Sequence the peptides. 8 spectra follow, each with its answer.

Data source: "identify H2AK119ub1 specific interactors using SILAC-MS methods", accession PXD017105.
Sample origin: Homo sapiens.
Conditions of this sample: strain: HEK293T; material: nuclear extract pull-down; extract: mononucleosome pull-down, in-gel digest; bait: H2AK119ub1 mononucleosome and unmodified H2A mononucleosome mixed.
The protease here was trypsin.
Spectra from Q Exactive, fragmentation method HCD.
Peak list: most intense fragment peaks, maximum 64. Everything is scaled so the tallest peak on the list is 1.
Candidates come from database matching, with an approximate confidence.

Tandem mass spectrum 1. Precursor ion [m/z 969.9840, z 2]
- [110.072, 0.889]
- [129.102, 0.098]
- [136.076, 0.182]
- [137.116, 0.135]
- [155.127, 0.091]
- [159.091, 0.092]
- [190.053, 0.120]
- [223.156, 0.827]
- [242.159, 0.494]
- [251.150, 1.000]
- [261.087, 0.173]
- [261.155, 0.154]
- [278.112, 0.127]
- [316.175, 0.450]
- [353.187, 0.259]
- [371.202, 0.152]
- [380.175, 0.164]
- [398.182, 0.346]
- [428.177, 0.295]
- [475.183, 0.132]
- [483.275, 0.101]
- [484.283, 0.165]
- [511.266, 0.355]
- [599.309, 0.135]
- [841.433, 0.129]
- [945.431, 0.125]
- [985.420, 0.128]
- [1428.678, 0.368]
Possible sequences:
- HLM(ox)LPDFDLLEDIESK(+8) (high)
PTMs: oxidation on M3 and a heavy SILAC label on K16
Calculated mass: 1937.9536 Da
Backbone bonds with an ion: 10 of 15
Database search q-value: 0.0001
What each peak is:
- [110.072, 0.889] Imm-H
- [129.102, 0.098] none
- [136.076, 0.182] none
- [137.116, 0.135] y1-18
- [155.127, 0.091] y1
- [159.091, 0.092] none
- [190.053, 0.120] none
- [223.156, 0.827] a2
- [242.159, 0.494] y2
- [251.150, 1.000] b2
- [261.087, 0.173] none
- [261.155, 0.154] none
- [278.112, 0.127] none
- [316.175, 0.450] none
- [353.187, 0.259] y3-18
- [371.202, 0.152] y3
- [380.175, 0.164] b3-18
- [398.182, 0.346] b3
- [428.177, 0.295] none
- [475.183, 0.132] int. PDFD
- [483.275, 0.101] a4
- [484.283, 0.165] y4
- [511.266, 0.355] b4
- [599.309, 0.135] y5
- [841.433, 0.129] y7
- [945.431, 0.125] none
- [985.420, 0.128] b8
- [1428.678, 0.368] y12

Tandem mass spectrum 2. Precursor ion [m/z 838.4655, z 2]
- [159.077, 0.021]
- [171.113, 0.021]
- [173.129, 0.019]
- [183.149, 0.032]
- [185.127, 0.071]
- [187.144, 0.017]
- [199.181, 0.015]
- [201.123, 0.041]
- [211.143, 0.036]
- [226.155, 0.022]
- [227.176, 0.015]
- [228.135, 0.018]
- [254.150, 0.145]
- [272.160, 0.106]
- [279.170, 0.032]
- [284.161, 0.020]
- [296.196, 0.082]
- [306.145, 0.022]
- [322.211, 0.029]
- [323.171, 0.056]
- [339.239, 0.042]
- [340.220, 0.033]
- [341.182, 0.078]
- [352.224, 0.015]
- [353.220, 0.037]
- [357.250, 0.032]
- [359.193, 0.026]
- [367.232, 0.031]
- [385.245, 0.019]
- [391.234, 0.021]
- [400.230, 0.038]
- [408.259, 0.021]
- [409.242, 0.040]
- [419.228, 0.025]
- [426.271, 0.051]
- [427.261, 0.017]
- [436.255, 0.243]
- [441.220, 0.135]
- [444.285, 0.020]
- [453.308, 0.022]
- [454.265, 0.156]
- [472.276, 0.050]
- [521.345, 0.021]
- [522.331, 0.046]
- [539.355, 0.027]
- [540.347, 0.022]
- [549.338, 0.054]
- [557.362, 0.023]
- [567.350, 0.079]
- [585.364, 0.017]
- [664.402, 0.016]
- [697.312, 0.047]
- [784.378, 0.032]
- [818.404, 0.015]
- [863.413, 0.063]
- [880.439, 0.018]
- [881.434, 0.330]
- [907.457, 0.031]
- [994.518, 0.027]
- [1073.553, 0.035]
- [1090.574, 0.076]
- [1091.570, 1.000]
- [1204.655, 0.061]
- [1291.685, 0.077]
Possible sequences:
- LGTLSLPLPPAQTSDR(+10) (high)
PTMs: a heavy SILAC label on R16
Calculated mass: 1674.9180 Da
Backbone bonds with an ion: 9 of 15
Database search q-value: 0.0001
What each peak is:
- [159.077, 0.021] int. GT
- [171.113, 0.021] b2
- [173.129, 0.019] int. LS-28
- [183.149, 0.032] int. LP-28
- [185.127, 0.071] y1
- [187.144, 0.017] none
- [199.181, 0.015] none
- [201.123, 0.041] int. LS
- [211.143, 0.036] int. LP
- [226.155, 0.022] none
- [227.176, 0.015] none
- [228.135, 0.018] none
- [254.150, 0.145] b3-18
- [272.160, 0.106] b3
- [279.170, 0.032] none
- [284.161, 0.020] none
- [296.196, 0.082] none
- [306.145, 0.022] none
- [322.211, 0.029] none
- [323.171, 0.056] none
- [339.239, 0.042] none
- [340.220, 0.033] none
- [341.182, 0.078] none
- [352.224, 0.015] none
- [353.220, 0.037] none
- [357.250, 0.032] a4
- [359.193, 0.026] int. GTLS
- [367.232, 0.031] b4-18
- [385.245, 0.019] b4
- [391.234, 0.021] none
- [400.230, 0.038] none
- [408.259, 0.021] none
- [409.242, 0.040] none
- [419.228, 0.025] none
- [426.271, 0.051] none
- [427.261, 0.017] none
- [436.255, 0.243] none
- [441.220, 0.135] y8(2+)
- [444.285, 0.020] a5
- [453.308, 0.022] none
- [454.265, 0.156] b5-18
- [472.276, 0.050] b5
- [521.345, 0.021] none
- [522.331, 0.046] none
- [539.355, 0.027] none
- [540.347, 0.022] none
- [549.338, 0.054] none
- [557.362, 0.023] a6
- [567.350, 0.079] b6-18
- [585.364, 0.017] b6
- [664.402, 0.016] b7-18
- [697.312, 0.047] none
- [784.378, 0.032] y7
- [818.404, 0.015] none
- [863.413, 0.063] none
- [880.439, 0.018] none
- [881.434, 0.330] y8
- [907.457, 0.031] none
- [994.518, 0.027] y9
- [1073.553, 0.035] y10-18
- [1090.574, 0.076] none
- [1091.570, 1.000] y10
- [1204.655, 0.061] y11
- [1291.685, 0.077] y12

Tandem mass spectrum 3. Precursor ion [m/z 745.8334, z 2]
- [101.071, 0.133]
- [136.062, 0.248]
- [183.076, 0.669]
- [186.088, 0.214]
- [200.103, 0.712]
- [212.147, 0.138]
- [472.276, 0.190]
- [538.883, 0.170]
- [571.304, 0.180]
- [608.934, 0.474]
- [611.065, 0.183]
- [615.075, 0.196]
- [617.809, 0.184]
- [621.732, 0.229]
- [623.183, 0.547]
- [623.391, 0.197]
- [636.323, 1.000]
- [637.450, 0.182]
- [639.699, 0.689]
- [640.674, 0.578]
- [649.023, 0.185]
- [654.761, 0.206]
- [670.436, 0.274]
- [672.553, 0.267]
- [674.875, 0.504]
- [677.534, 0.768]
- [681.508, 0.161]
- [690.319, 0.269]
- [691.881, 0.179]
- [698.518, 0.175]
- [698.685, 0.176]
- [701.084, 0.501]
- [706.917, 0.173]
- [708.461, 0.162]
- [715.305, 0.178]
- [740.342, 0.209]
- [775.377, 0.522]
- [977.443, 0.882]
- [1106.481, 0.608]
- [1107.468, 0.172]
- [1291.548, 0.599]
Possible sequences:
- AQGQESDSSETSVR(+10) (fairly high)
PTMs: a heavy SILAC label on R14
Calculated mass: 1489.6520 Da
Backbone bonds with an ion: 5 of 13
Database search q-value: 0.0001
What each peak is:
- [101.071, 0.133] Imm-Q
- [136.062, 0.248] none
- [183.076, 0.669] b2-17
- [186.088, 0.214] none
- [200.103, 0.712] b2
- [212.147, 0.138] none
- [472.276, 0.190] y4
- [538.883, 0.170] none
- [571.304, 0.180] none
- [608.934, 0.474] none
- [611.065, 0.183] none
- [615.075, 0.196] none
- [617.809, 0.184] none
- [621.732, 0.229] none
- [623.183, 0.547] none
- [623.391, 0.197] none
- [636.323, 1.000] none
- [637.450, 0.182] none
- [639.699, 0.689] none
- [640.674, 0.578] none
- [649.023, 0.185] none
- [654.761, 0.206] none
- [670.436, 0.274] none
- [672.553, 0.267] none
- [674.875, 0.504] none
- [677.534, 0.768] none
- [681.508, 0.161] none
- [690.319, 0.269] none
- [691.881, 0.179] none
- [698.518, 0.175] none
- [698.685, 0.176] none
- [701.084, 0.501] none
- [706.917, 0.173] none
- [708.461, 0.162] none
- [715.305, 0.178] none
- [740.342, 0.209] none
- [775.377, 0.522] y7
- [977.443, 0.882] y9
- [1106.481, 0.608] y10
- [1107.468, 0.172] none
- [1291.548, 0.599] y12

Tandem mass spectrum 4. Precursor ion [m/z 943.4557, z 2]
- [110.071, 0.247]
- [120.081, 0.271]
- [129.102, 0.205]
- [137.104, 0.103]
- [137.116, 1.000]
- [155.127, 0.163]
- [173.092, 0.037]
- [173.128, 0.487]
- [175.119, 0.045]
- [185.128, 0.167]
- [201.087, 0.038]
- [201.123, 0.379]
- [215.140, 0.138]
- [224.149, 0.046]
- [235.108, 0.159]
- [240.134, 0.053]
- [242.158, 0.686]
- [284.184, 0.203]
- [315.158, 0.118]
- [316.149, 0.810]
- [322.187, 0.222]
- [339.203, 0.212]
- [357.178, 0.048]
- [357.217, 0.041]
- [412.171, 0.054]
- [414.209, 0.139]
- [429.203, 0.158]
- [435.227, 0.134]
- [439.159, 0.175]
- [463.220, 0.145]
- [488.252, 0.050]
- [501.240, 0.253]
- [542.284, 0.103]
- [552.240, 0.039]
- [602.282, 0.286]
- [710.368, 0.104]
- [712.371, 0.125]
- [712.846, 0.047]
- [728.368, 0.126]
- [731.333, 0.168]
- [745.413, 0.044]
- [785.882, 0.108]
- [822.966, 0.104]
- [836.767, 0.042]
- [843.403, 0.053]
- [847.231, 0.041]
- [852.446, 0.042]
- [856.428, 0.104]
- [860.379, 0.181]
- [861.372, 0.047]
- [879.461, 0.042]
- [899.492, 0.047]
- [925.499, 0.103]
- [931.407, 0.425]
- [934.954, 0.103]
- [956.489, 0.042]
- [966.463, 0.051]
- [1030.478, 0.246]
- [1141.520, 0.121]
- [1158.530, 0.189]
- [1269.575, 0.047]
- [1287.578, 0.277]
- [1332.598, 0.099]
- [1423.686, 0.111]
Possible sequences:
- SLDFK(+8)EQVAEETSGDSK(+8) (high)
PTMs: a heavy SILAC label on K5 and a heavy SILAC label on K17
Calculated mass: 1884.8924 Da
Backbone bonds with an ion: 14 of 16
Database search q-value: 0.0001
What each peak is:
- [110.071, 0.247] none
- [120.081, 0.271] Imm-F
- [129.102, 0.205] none
- [137.104, 0.103] none
- [137.116, 1.000] y1-18
- [155.127, 0.163] y1
- [173.092, 0.037] int. AE-28
- [173.128, 0.487] a2
- [175.119, 0.045] none
- [185.128, 0.167] none
- [201.087, 0.038] int. AE
- [201.123, 0.379] b2
- [215.140, 0.138] none
- [224.149, 0.046] y2-18
- [235.108, 0.159] none
- [240.134, 0.053] none
- [242.158, 0.686] y2
- [284.184, 0.203] int. FK(+8)
- [315.158, 0.118] none
- [316.149, 0.810] b3
- [322.187, 0.222] none
- [339.203, 0.212] none
- [357.178, 0.048] int. EQV
- [357.217, 0.041] none
- [412.171, 0.054] none
- [414.209, 0.139] y4
- [429.203, 0.158] none
- [435.227, 0.134] none
- [439.159, 0.175] none
- [463.220, 0.145] b4
- [488.252, 0.050] none
- [501.240, 0.253] y5
- [542.284, 0.103] none
- [552.240, 0.039] none
- [602.282, 0.286] y6
- [710.368, 0.104] b6-18
- [712.371, 0.125] none
- [712.846, 0.047] none
- [728.368, 0.126] b6
- [731.333, 0.168] y7
- [745.413, 0.044] none
- [785.882, 0.108] y14(2+)
- [822.966, 0.104] none
- [836.767, 0.042] none
- [843.403, 0.053] y15(2+)
- [847.231, 0.041] none
- [852.446, 0.042] none
- [856.428, 0.104] b7
- [860.379, 0.181] y8
- [861.372, 0.047] none
- [879.461, 0.042] none
- [899.492, 0.047] none
- [925.499, 0.103] none
- [931.407, 0.425] y9
- [934.954, 0.103] precursor-17(2+)
- [956.489, 0.042] none
- [966.463, 0.051] none
- [1030.478, 0.246] y10
- [1141.520, 0.121] y11-17
- [1158.530, 0.189] y11
- [1269.575, 0.047] y12-18
- [1287.578, 0.277] y12
- [1332.598, 0.099] none
- [1423.686, 0.111] y13

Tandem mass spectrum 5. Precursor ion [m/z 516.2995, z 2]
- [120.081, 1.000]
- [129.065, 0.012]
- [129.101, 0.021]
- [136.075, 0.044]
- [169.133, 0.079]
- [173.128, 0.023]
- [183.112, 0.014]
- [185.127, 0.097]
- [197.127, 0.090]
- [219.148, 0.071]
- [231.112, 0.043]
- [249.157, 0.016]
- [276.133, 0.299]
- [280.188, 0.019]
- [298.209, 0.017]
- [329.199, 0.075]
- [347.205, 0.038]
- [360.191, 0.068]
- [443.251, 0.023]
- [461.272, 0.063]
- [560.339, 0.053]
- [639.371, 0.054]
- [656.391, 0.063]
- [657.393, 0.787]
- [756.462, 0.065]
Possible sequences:
- AGFVPVYLR(+10) (high)
PTMs: a heavy SILAC label on R9
Calculated mass: 1030.5839 Da
Backbone bonds with an ion: 7 of 8
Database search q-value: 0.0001
What each peak is:
- [120.081, 1.000] Imm-F
- [129.065, 0.012] b2
- [129.101, 0.021] none
- [136.075, 0.044] Imm-Y
- [169.133, 0.079] int. VP-28
- [173.128, 0.023] none
- [183.112, 0.014] none
- [185.127, 0.097] y1
- [197.127, 0.090] int. VP
- [219.148, 0.071] none
- [231.112, 0.043] none
- [249.157, 0.016] none
- [276.133, 0.299] b3
- [280.188, 0.019] none
- [298.209, 0.017] y2
- [329.199, 0.075] y5(2+)
- [347.205, 0.038] none
- [360.191, 0.068] int. PVY
- [443.251, 0.023] none
- [461.272, 0.063] y3
- [560.339, 0.053] y4
- [639.371, 0.054] none
- [656.391, 0.063] none
- [657.393, 0.787] y5
- [756.462, 0.065] y6

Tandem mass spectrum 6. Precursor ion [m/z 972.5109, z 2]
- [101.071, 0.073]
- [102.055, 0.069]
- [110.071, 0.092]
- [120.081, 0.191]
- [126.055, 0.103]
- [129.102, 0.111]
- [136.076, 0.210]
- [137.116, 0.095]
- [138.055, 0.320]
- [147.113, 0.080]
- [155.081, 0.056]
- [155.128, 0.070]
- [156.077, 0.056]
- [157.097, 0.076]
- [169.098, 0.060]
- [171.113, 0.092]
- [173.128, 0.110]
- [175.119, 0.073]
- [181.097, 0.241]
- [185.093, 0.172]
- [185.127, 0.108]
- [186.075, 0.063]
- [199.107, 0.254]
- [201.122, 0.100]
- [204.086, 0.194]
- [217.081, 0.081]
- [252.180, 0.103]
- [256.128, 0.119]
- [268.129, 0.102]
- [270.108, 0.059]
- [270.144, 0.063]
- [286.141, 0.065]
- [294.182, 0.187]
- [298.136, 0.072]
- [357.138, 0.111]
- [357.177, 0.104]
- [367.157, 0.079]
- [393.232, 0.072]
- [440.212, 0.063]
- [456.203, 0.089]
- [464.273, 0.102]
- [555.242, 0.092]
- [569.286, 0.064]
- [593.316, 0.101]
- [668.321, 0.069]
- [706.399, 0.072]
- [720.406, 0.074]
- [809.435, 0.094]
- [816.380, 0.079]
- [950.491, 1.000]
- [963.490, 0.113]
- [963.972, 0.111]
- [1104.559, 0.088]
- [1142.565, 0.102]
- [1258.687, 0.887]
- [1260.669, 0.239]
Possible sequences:
- ESASPTIPNLDLLEAHTK(+8) (fairly high)
PTMs: a heavy SILAC label on K18
Calculated mass: 1943.0091 Da
Backbone bonds with an ion: 7 of 17
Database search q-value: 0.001
What each peak is:
- [101.071, 0.073] none
- [102.055, 0.069] a1
- [110.071, 0.092] Imm-H
- [120.081, 0.191] none
- [126.055, 0.103] none
- [129.102, 0.111] none
- [136.076, 0.210] none
- [137.116, 0.095] y1-18
- [138.055, 0.320] none
- [147.113, 0.080] none
- [155.081, 0.056] none
- [155.128, 0.070] y1
- [156.077, 0.056] none
- [157.097, 0.076] none
- [169.098, 0.060] none
- [171.113, 0.092] none
- [173.128, 0.110] none
- [175.119, 0.073] none
- [181.097, 0.241] none
- [185.093, 0.172] none
- [185.127, 0.108] none
- [186.075, 0.063] none
- [199.107, 0.254] none
- [201.122, 0.100] none
- [204.086, 0.194] none
- [217.081, 0.081] b2
- [252.180, 0.103] none
- [256.128, 0.119] int. ASP
- [268.129, 0.102] int. SPT-18
- [270.108, 0.059] b3-18
- [270.144, 0.063] none
- [286.141, 0.065] int. SPT
- [294.182, 0.187] none
- [298.136, 0.072] none
- [357.138, 0.111] b4-18
- [357.177, 0.104] int. ASPT
- [367.157, 0.079] none
- [393.232, 0.072] y3
- [440.212, 0.063] int. PNLD
- [456.203, 0.089] none
- [464.273, 0.102] y4
- [555.242, 0.092] b6-18
- [569.286, 0.064] none
- [593.316, 0.101] y5
- [668.321, 0.069] b7-18
- [706.399, 0.072] y6
- [720.406, 0.074] none
- [809.435, 0.094] none
- [816.380, 0.079] none
- [950.491, 1.000] none
- [963.490, 0.113] none
- [963.972, 0.111] none
- [1104.559, 0.088] none
- [1142.565, 0.102] none
- [1258.687, 0.887] y11
- [1260.669, 0.239] none

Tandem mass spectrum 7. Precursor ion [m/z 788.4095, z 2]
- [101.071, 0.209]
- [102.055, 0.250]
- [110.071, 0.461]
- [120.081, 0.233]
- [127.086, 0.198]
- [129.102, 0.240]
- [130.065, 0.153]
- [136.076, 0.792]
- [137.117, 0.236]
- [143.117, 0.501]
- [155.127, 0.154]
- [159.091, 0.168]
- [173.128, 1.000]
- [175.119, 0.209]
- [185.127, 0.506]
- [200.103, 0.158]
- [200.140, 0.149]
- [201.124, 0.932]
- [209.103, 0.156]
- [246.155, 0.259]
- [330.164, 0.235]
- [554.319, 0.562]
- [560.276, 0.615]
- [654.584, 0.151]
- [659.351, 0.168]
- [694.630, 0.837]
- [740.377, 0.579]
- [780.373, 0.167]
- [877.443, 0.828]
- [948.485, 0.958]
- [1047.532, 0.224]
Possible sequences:
- SLEAQVAHADQQLR(+10) (fairly high)
PTMs: a heavy SILAC label on R14
Calculated mass: 1574.8040 Da
Backbone bonds with an ion: 6 of 13
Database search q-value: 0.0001
What each peak is:
- [101.071, 0.209] Imm-Q
- [102.055, 0.250] Imm-E
- [110.071, 0.461] Imm-H
- [120.081, 0.233] none
- [127.086, 0.198] none
- [129.102, 0.240] none
- [130.065, 0.153] none
- [136.076, 0.792] none
- [137.117, 0.236] none
- [143.117, 0.501] none
- [155.127, 0.154] none
- [159.091, 0.168] none
- [173.128, 1.000] a2
- [175.119, 0.209] none
- [185.127, 0.506] y1
- [200.103, 0.158] int. AQ
- [200.140, 0.149] none
- [201.124, 0.932] b2
- [209.103, 0.156] int. AH
- [246.155, 0.259] none
- [330.164, 0.235] b3
- [554.319, 0.562] y4
- [560.276, 0.615] none
- [654.584, 0.151] none
- [659.351, 0.168] none
- [694.630, 0.837] none
- [740.377, 0.579] none
- [780.373, 0.167] none
- [877.443, 0.828] y7
- [948.485, 0.958] y8
- [1047.532, 0.224] none

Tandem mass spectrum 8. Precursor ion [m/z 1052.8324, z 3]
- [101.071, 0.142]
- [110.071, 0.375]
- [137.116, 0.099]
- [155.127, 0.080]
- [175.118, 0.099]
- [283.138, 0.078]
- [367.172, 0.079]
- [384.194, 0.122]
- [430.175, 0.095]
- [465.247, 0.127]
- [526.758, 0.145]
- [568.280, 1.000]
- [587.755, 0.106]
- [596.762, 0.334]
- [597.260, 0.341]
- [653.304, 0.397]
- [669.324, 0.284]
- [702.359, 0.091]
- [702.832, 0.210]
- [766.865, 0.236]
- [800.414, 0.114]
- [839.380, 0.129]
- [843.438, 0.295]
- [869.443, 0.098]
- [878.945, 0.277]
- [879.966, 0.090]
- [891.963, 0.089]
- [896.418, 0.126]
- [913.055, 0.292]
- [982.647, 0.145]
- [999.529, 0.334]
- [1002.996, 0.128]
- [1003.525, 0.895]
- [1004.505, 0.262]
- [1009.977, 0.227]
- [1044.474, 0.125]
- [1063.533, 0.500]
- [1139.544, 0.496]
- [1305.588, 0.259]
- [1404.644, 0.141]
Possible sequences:
- VDLHTSGEHSELVQEENLSPGTQTPSNDK(+8) (fairly high)
PTMs: a heavy SILAC label on K29
Calculated mass: 3155.4734 Da
Backbone bonds with an ion: 12 of 28
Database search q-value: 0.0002
What each peak is:
- [101.071, 0.142] Imm-Q
- [110.071, 0.375] Imm-H
- [137.116, 0.099] y1-18
- [155.127, 0.080] y1
- [175.118, 0.099] none
- [283.138, 0.078] none
- [367.172, 0.079] y3-17
- [384.194, 0.122] y3
- [430.175, 0.095] none
- [465.247, 0.127] b4
- [526.758, 0.145] y10(2+)
- [568.280, 1.000] y5
- [587.755, 0.106] b11-18(2+)
- [596.762, 0.334] b11(2+)
- [597.260, 0.341] b11(2+) 13C
- [653.304, 0.397] b12(2+)
- [669.324, 0.284] y6
- [702.359, 0.091] none
- [702.832, 0.210] b13(2+)
- [766.865, 0.236] b14(2+)
- [800.414, 0.114] none
- [839.380, 0.129] b8
- [843.438, 0.295] none
- [869.443, 0.098] none
- [878.945, 0.277] none
- [879.966, 0.090] none
- [891.963, 0.089] none
- [896.418, 0.126] none
- [913.055, 0.292] none
- [982.647, 0.145] none
- [999.529, 0.334] none
- [1002.996, 0.128] none
- [1003.525, 0.895] none
- [1004.505, 0.262] none
- [1009.977, 0.227] none
- [1044.474, 0.125] b19-17(2+)
- [1063.533, 0.500] none
- [1139.544, 0.496] y11
- [1305.588, 0.259] b12
- [1404.644, 0.141] none